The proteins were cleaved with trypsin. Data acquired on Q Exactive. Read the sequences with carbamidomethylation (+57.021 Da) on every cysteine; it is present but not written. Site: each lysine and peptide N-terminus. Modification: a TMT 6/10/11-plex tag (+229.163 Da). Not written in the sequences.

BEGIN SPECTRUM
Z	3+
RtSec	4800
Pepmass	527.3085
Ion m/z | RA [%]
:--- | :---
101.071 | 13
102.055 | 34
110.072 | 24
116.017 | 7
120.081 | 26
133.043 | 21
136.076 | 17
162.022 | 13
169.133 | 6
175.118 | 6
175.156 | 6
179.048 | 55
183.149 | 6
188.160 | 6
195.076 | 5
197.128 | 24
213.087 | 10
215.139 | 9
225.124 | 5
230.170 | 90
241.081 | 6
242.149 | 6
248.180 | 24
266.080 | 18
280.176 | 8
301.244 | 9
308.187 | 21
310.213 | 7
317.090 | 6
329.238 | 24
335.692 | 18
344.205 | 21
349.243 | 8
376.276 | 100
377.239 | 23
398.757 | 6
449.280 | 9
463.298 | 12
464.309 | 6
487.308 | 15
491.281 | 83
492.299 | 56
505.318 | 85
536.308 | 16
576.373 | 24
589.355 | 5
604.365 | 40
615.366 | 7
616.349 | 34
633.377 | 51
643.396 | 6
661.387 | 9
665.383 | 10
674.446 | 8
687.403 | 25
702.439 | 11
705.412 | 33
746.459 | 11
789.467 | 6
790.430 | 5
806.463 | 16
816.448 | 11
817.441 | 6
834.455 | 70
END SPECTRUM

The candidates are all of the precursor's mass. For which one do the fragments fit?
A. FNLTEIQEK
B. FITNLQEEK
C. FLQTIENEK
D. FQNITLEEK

Answer: A
Ion types: b and y; matched: 9 for A, 4 for B, 3 for C and 3 for D.

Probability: 0.99
Peak assignments:
| m/z | ion |
|---|---|
| 101.071 | Imm-Q |
| 102.055 | Imm-E |
| 120.081 | Imm-F |
| 197.128 | LT-18 internal |
| 215.139 | LT internal |
| 230.170 | whole tag |
| 242.149 | IQ internal |
| 308.187 | y3-18^2+ |
| 349.243 | a1 |
| 376.276 | y1 |
| 377.239 | b1 |
| 487.308 | y2-18 |
| 491.281 | b2 |
| 505.318 | y2 |
| 576.373 | a3 |
| 604.365 | b3 |
| 615.366 | y3-18 |
| 616.349 | y3-17 |
| 633.377 | y3 |
| 687.403 | b4-18 |
| 705.412 | b4 |
| 746.459 | y4 |
| 806.463 | a5 |
| 816.448 | b5-18 |
| 834.455 | b5 |